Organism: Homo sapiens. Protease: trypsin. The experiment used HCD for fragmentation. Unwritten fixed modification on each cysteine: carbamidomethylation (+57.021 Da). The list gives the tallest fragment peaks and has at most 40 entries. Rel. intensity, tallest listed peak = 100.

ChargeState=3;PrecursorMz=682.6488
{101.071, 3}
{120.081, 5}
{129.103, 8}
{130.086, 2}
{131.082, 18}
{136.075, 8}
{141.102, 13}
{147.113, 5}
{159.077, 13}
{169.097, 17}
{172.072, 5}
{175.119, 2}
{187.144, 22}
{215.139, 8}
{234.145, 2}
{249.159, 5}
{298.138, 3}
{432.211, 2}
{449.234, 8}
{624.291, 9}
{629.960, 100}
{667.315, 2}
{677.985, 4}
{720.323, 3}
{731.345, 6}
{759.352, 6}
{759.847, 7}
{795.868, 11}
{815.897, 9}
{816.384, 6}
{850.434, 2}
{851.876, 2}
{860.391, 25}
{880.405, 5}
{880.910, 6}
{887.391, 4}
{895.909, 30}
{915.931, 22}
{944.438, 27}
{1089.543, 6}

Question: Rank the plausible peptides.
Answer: {"SAPAEEQLRGPCWDQSSK": 0.99}

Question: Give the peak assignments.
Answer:
m/z 101.071: immonium Q
m/z 129.103: y1-18
m/z 130.086: y1-17
m/z 131.082: a2
m/z 147.113: y1
m/z 159.077: b2
m/z 234.145: y2
m/z 298.138: internal PAE
m/z 432.211: y4-17
m/z 449.234: y4
m/z 629.960: y16^3
m/z 667.315: y11^2
m/z 731.345: y12^2
m/z 795.868: y13^2
m/z 851.876: y14-17^2
m/z 860.391: y14^2
m/z 887.391: y15-17^2
m/z 895.909: y15^2
m/z 944.438: y16^2